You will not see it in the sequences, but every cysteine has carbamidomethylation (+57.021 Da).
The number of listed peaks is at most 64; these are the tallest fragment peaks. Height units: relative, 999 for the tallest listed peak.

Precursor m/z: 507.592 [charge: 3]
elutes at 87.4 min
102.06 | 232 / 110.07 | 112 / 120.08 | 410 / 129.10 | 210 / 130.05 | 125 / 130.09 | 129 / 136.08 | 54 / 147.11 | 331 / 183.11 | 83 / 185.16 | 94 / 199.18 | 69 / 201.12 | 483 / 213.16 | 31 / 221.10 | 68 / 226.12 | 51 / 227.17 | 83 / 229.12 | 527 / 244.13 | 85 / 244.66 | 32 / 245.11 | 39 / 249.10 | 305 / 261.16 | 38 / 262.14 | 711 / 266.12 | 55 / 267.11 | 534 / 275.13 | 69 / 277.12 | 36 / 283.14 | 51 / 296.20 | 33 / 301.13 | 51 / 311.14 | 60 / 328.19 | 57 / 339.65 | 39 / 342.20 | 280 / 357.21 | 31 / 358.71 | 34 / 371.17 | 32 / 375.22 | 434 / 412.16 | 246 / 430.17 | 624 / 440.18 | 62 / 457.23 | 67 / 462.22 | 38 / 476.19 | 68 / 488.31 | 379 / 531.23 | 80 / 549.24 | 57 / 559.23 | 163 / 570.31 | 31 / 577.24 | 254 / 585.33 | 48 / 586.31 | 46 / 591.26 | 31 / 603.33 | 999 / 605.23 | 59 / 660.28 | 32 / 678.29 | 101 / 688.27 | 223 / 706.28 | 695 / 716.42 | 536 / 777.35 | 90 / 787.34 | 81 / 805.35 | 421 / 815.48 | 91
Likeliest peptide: EHYFEVIDLLDK (firm)
Modifications: none
Molecular formula: C71H105N15O22
Monoisotopic mass: 1519.7559 Da
Cleavages seen: 10 of 11
Residues whose order the peaks leave open: E1-H2
Labelled peaks:
m/z 102.06: a1
m/z 110.07: imm H
m/z 120.08: imm F
m/z 129.10: y1-H2O
m/z 130.09: y1-NH3
m/z 136.08: imm Y
m/z 147.11: y1
m/z 185.16: internal VI-CO
m/z 199.18: internal LL-CO
m/z 201.12: internal EV-CO
m/z 213.16: internal VI
m/z 227.17: internal LL
m/z 229.12: internal EV
m/z 244.13: y2-H2O
m/z 244.66: y4(2+)
m/z 245.11: y2-NH3
m/z 249.10: b2-H2O
m/z 262.14: y2
m/z 267.11: b2
m/z 277.12: internal FE
m/z 283.14: internal YF-CO
m/z 301.13: internal HY
m/z 311.14: internal YF
m/z 328.19: internal VID
m/z 342.20: internal EVI
m/z 357.21: y3-H2O
m/z 358.71: y6(2+)
m/z 375.22: y3
m/z 412.16: b3-H2O
m/z 430.17: b3
m/z 440.18: internal YFE
m/z 457.23: internal EVID
m/z 488.31: y4
m/z 549.24: a4
m/z 559.23: b4-H2O
m/z 577.24: b4
m/z 585.33: y5-H2O
m/z 586.31: y5-NH3
m/z 603.33: y5
m/z 678.29: a5
m/z 688.27: b5-H2O
m/z 706.28: b5
m/z 716.42: y6
m/z 777.35: a6
m/z 787.34: b6-H2O
m/z 805.35: b6
m/z 815.48: y7

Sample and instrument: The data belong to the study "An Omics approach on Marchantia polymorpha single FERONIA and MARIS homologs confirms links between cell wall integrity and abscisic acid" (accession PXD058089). The sample derives from Marchantia polymorpha. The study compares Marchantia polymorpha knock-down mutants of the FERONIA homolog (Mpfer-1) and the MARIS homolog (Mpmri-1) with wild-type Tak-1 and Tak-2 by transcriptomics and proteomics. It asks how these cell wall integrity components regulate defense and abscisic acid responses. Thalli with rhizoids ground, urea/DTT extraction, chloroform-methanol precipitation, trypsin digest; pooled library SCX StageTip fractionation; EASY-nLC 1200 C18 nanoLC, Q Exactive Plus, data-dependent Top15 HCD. Recorded for this sample: run type: fraction series; material: thallus with rhizoids; pooled conditions: Tak-1, Tak-2, Mpfer-1, Mpmri-1; extract: strong cation exchange fractionation; fraction: SCX fraction 8. Proteolysis: trypsin. Setup: Q Exactive Plus, HCD.